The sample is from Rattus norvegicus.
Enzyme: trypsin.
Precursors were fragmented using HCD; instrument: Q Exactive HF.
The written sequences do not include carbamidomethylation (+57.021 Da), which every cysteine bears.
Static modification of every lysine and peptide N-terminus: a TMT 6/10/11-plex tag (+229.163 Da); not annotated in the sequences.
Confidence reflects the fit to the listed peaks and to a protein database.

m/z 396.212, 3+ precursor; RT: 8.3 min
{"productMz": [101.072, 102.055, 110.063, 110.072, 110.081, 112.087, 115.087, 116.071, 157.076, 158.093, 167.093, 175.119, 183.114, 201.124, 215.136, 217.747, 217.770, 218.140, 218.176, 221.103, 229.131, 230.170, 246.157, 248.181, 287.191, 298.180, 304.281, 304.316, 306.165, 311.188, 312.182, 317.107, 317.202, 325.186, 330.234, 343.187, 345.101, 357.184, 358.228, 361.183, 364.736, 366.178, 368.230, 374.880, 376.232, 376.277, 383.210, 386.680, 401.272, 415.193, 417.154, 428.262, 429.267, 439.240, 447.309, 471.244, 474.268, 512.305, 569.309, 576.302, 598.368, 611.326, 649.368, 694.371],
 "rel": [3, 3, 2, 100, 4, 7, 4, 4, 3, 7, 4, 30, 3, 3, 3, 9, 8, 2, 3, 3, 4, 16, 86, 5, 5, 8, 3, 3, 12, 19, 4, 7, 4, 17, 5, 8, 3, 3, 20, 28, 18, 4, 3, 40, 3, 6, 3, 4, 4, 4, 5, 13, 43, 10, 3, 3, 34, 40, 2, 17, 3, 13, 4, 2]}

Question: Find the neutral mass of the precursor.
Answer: 1185.614 Da, obtained as 3 × (m/z − 1.00728).

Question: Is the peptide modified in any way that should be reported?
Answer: Yes, this peptide carries oxidation on M3.

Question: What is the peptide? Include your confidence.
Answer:
1. QAM[+15.9949]HLDAR [0.99]

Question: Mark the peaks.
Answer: 110.072 imm. H; 246.157 y2; 429.267 b2; 374.880 prec-64^3; 512.305 b3-64; 474.268 y4; 175.119 y1; 361.183 y3; 358.228 b1; 576.302 b3; 230.170 intact tag; 611.326 y5; 306.165 y5^2; 112.087 imm. R-17; 158.093 y1-17; 330.234 a1; 401.272 a2; 366.178 internal HLD; 229.131 y2-17; 357.184 b4^2; 101.072 imm. Q; 471.244 b6^2

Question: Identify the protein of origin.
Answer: UPF2, regulator of nonsense mediated mRNA decay (Upf2, A0ABK0L3P4), residues 742 to 749.